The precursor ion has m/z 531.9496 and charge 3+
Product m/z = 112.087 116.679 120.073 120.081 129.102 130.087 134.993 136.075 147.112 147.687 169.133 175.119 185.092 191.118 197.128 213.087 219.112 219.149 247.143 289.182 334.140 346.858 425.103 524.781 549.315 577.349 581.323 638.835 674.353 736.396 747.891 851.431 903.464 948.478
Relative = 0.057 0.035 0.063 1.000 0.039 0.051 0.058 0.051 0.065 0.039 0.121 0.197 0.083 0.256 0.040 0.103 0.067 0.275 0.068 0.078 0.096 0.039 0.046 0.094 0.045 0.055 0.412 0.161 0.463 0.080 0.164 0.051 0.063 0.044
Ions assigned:
m/z 175.119: y1
m/z 577.349: y4
m/z 289.182: y4²⁺
m/z 524.781: y8²⁺
m/z 581.323: y9²⁺
m/z 638.835: y10²⁺
m/z 747.891: y12²⁺
m/z 247.143: b2
m/z 674.353: b6
m/z 903.464: y7-NH3
m/z 219.149: a2
m/z 191.118: internal FA-CO
m/z 219.112: internal FA
m/z 334.140: internal FAD
m/z 112.087: R-NH3 immonium
m/z 120.081: F immonium
Peptide: VFADLQEVDRVFR, 99%
PTMs: none; Elemental formula: C72H112N20O21; Calculated monoisotopic mass: 1592.8311 Da; Backbone bonds with an ion: 8 of 12

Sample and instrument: Digestion: trypsin. Fragmentation: HCD; instrument: Q Exactive.